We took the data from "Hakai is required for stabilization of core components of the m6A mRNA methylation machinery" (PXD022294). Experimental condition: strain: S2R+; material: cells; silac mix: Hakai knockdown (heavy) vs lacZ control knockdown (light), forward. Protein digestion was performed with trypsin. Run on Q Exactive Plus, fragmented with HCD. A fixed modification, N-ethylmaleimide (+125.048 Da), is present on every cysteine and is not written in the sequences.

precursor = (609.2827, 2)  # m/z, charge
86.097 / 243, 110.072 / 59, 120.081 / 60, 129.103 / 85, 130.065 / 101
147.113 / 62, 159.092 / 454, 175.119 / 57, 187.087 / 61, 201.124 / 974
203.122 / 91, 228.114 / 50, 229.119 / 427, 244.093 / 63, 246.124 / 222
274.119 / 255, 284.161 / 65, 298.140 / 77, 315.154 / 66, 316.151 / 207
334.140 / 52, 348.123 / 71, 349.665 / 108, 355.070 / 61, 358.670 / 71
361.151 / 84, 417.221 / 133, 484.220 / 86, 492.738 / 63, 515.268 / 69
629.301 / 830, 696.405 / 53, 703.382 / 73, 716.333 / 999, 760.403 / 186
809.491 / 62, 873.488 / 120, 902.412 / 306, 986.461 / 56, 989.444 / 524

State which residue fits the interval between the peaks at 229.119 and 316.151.
The separation is 87.032, consistent with serine (S) at residue mass 87.032.

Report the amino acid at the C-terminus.
R = arginine.

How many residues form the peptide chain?
It contains 10 residues.

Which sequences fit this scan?
DISWSPDNQR (0.99)

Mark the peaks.
immonium L/I 86.097; immonium W 159.092; y1 175.119; a2 201.124; b2 229.119; internal-SW-CO 246.124; internal-SW 274.119; b3-H2O 298.140; y5++ 315.154; b3 316.151; y6-H2O++ 349.665; y6++ 358.670; internal-SWS 361.151; y3 417.221; b4-H2O 484.220; y5 629.301; y6 716.333; y7 902.412; y8 989.444

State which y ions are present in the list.
y1, y3, y5, y6, y7 and y8.

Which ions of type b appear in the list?
b2 and b3.

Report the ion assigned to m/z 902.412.
The ion observed at m/z 902.412 is y7. It represents the last 7 residues (WSPDNQR), charge 1+.